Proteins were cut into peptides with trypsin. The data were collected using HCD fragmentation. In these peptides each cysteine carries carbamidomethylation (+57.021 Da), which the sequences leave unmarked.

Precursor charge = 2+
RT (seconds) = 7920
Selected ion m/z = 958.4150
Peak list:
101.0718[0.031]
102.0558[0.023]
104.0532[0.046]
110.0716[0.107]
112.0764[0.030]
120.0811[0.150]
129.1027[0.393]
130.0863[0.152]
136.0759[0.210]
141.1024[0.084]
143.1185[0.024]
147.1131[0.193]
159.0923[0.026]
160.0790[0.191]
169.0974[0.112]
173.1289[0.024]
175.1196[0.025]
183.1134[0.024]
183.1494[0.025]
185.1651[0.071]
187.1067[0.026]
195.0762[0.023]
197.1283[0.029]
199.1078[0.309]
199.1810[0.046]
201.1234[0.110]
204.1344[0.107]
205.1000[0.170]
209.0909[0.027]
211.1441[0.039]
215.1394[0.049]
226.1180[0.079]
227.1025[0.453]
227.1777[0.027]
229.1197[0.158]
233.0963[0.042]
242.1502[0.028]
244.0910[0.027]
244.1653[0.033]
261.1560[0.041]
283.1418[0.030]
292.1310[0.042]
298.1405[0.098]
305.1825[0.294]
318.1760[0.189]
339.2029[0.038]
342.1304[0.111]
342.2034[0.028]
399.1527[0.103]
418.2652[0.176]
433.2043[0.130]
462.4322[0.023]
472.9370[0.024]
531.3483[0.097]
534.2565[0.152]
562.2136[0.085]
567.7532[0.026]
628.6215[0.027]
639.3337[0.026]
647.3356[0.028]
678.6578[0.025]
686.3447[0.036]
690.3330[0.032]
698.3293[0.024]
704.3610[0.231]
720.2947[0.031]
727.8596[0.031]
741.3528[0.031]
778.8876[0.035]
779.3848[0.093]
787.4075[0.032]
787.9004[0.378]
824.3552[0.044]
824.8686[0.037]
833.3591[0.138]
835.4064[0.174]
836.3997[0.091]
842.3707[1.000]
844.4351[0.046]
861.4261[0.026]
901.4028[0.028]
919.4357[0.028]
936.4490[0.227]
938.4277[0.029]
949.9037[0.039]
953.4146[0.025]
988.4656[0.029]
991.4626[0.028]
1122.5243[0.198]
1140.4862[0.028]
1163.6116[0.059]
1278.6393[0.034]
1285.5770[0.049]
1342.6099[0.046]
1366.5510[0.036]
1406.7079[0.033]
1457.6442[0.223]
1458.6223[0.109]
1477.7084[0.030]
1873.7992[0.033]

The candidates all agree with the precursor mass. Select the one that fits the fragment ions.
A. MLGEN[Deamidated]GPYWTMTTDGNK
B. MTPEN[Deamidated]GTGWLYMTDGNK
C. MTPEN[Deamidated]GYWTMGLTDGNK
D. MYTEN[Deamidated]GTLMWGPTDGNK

C; MTPEN[Deamidated]GYWTMGLTDGNK. Matching the b and y ions to the spectrum gives 5 for A, 10 for B, 15 for C and 5 for D.

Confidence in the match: almost certain, 99%
Marked peaks: immonium E at 102.0558, immonium M at 104.0532, y(1)-H2O at 129.1027, y(1)-NH3 at 130.0863, immonium Y at 136.0759, y(1) at 147.1131, immonium W at 159.0923, internal LT-H2O at 197.1283, internal TP at 199.1078, a(2) at 205.1000, internal PE-H2O at 209.0909, internal LT at 215.1394, internal PE at 227.1025, b(2) at 233.0963, y(2) at 261.1560, y(3) at 318.1760, internal PEN[Deamidated] at 342.1304, internal PEN[Deamidated]G at 399.1527, y(4) at 433.2043, y(5) at 534.2565, internal PEN[Deamidated]GY at 562.2136, y(6) at 647.3356, y(7)-H2O at 686.3447, y(7) at 704.3610, y(15)-H2O²⁺ at 833.3591, y(8) at 835.4064, y(15)²⁺ at 842.3707, y(9) at 936.4490, p-NH3²⁺ at 949.9037, y(10) at 1122.5243, y(11) at 1285.5770, y(12) at 1342.6099, y(13) at 1457.6442